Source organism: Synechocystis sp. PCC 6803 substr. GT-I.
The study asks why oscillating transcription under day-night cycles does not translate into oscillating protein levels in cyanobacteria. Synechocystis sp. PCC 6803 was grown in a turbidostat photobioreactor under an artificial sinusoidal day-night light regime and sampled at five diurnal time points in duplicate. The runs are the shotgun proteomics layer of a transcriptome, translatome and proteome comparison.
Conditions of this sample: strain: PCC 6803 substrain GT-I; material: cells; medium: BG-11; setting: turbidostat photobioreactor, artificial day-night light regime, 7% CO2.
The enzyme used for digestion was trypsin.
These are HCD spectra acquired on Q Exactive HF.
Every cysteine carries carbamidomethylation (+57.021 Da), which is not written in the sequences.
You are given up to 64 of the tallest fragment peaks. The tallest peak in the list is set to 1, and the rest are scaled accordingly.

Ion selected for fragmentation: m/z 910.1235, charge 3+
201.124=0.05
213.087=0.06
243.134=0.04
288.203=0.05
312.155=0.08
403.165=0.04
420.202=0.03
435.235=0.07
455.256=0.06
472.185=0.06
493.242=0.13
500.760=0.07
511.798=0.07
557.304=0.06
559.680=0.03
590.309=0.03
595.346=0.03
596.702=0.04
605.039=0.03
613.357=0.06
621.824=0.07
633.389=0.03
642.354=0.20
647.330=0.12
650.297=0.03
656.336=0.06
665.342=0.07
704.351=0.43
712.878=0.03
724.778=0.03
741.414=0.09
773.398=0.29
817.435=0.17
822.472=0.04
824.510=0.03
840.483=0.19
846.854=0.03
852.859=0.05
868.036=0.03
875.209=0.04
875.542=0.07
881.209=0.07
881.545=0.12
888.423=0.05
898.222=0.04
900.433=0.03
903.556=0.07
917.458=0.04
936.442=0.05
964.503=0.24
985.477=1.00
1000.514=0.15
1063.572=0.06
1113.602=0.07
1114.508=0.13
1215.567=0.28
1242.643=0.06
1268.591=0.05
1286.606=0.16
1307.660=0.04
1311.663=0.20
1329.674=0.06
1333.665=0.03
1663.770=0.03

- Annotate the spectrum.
  int(LS) = 201.124 | int(PD) = 213.087 | int(LE) = 243.134 | y2 = 288.203 | int(CLE) = 403.165 | int(DMPQ) = 472.185 | y8²⁺ = 493.242 | b6-H2O = 595.346 | b6 = 613.357 | y5 = 642.354 | b7 = 741.414 | y6 = 773.398 | b8-H2O = 822.472 | b8 = 840.483 | y7 = 888.423 | y8 = 985.477 | b9 = 1000.514 | b10 = 1113.602 | y10 = 1215.567 | b11 = 1242.643 | y11-H2O = 1268.591 | y11 = 1286.606 | b12-H2O = 1311.663 | b12 = 1329.674

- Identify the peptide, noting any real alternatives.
  TPLSTIQVCLESLATEPDMPQELR
Probability: 0.98

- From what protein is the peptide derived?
  histidine kinase (slr0484, Q55177), residues 427 to 450.

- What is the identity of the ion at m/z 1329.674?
  Peak at m/z 1329.674, assigned b12: the first 12 residues (TPLSTIQVCLES), charge 1+.